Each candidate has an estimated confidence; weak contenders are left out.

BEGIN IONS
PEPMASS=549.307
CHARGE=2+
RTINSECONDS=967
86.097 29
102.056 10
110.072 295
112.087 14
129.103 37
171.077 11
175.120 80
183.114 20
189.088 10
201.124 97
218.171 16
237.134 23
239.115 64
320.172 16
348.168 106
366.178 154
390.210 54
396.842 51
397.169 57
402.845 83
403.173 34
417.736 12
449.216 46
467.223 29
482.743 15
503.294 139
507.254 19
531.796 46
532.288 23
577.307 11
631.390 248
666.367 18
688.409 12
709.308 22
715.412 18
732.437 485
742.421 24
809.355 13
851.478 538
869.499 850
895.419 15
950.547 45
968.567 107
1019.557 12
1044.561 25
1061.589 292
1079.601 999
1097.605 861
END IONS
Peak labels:
y1 +R	175.120
y3 +NT	390.210
y4 +I	503.294
y5 +K	631.390
y6 +T	732.437
y7 +H	869.499
y8 +V	968.567
b3 +EVH	366.178
b4 +T	467.223
y6-NH3	715.412
y7-H2O	851.478
y8-H2O	950.547
b3-H2O	348.168
b4-H2O	449.216
b5-H2O	577.307
a1	102.056
a2	201.124
prec	1097.605
int VH	237.134
int HT	239.115
imm(L/I)	86.097
imm(H)	110.072
imm(R-NH3)	112.087
Putative peptide: EVHTKINTR (99%)
Calculated mass: 1096.5989 Da
Explained intensity: 70%
Neutral mass: 1096.599 Da
Order taken from the database: N7-T8

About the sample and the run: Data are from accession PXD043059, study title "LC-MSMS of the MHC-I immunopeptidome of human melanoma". The sample analysed here came from Homo sapiens. Experimental condition: extract: MHC class I immunoprecipitated peptides. The samples were not digested with a protease. Instrument for these spectra: orbitrap.